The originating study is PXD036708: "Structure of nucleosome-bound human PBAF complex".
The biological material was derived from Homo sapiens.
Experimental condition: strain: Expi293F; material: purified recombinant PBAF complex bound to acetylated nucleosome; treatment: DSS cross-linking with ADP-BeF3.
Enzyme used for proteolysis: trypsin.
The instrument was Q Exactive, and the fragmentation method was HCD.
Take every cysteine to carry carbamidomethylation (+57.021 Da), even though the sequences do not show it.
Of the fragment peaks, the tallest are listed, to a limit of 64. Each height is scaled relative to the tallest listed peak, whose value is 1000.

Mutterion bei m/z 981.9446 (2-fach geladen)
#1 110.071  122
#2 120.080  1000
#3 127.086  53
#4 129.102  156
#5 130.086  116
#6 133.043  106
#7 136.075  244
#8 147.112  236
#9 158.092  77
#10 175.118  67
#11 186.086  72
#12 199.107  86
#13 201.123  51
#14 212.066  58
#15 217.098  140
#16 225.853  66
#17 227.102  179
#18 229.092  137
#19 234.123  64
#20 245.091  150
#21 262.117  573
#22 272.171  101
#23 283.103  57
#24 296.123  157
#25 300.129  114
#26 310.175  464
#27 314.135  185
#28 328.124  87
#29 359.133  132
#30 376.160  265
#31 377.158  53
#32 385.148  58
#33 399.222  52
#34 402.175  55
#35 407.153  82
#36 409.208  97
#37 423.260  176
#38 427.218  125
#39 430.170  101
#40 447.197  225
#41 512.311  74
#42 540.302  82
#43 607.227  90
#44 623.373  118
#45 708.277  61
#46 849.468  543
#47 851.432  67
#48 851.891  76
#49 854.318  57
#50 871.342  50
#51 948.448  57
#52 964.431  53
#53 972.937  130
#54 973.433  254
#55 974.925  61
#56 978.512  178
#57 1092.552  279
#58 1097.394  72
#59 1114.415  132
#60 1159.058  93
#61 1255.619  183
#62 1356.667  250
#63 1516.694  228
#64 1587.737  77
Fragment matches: 147.112 [y1 +K] | 310.175 [y2 +Y] | 423.260 [y3 +I] | 623.373 [y5 +SL] | 849.468 [y7 +PE] | 978.512 [y8 +E] | 1092.552 [y9 +N] | 1255.619 [y10 +Y] | 1356.667 [y11 +T] | 1516.694 [y12 +C] | 1587.737 [y13 +A] | 262.117 [b2 +FN] | 376.160 [b3 +N] | 447.197 [b4 +A] | 607.227 [b5 +C] | 708.277 [b6 +T] | 871.342 [b7 +Y] | 1114.415 [b9 +NE] | 129.102 [y1-H2O] | 130.086 [y1-NH3] | 245.091 [b2-NH3] | 359.133 [b3-NH3] | 430.170 [b4-NH3] | 854.318 [b7-NH3] | 1097.394 [b9-NH3] | 234.123 [a2] | 972.937 [precursor-H2O^2] | 973.433 [precursor-NH3^2] | 158.092 [internal NA-CO] | 186.086 [internal NA] | 199.107 [internal EP-CO] | 201.123 [internal SL] | 227.102 [internal EP] | 229.092 [internal NN] | 296.123 [internal PES-H2O] | 300.129 [internal NNA] | 314.135 [internal PES] | 407.153 [internal YNE] | 427.218 [internal PESL] | 540.302 [internal PESLI] | 120.080 [immonium F] | 133.043 [immonium C(cam)] | 136.075 [immonium Y]
Leading candidate: FNNACTYNEPESLIYK
ID confidence: high
PTMs: only the fixed ones; Chemical formula: C87H127N21O29S; Calculated mass: 1961.8829 Da; Mass error: -4.2 ppm; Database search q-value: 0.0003; Source protein: Protein polybromo-1 (PBRM1, Q86U86); Location: 732-747; Species: Homo sapiens; Neutral mass: 1961.875 Da; Residues the ladder does not order: F1-N2, P10-E11, S12-L13